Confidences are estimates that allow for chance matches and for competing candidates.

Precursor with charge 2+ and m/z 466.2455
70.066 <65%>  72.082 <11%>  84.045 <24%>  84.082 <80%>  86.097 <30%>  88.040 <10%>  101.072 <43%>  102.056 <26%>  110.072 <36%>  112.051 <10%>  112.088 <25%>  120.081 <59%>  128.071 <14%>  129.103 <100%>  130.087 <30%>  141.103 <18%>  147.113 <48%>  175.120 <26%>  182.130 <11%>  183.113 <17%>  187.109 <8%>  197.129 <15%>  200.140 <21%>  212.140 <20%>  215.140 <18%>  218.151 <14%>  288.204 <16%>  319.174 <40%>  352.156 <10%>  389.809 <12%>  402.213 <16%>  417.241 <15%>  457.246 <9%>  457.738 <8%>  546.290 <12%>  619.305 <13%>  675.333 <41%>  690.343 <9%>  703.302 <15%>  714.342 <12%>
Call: KQEQEAAK
Probability correct: 0.60
Also possible: AKQEQEAK - 0.35
The fragments do not clearly separate these candidates.
Labelled peaks for the leading candidate:
147.113 y1
218.151 y2
546.290 y5
675.333 y6
714.342 b6
129.103 y1-18
130.087 y1-17
200.140 y2-18
457.246 prec-18^2
457.738 prec-17^2
84.045 imm E-18
84.082 imm K-17
101.072 imm Q
102.056 imm E

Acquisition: The analysed material came from Homo sapiens. Experimental condition: time: 7 h; method: label-free. The proteins underwent trypsin digestion. MS2 fragmentation method: HCD.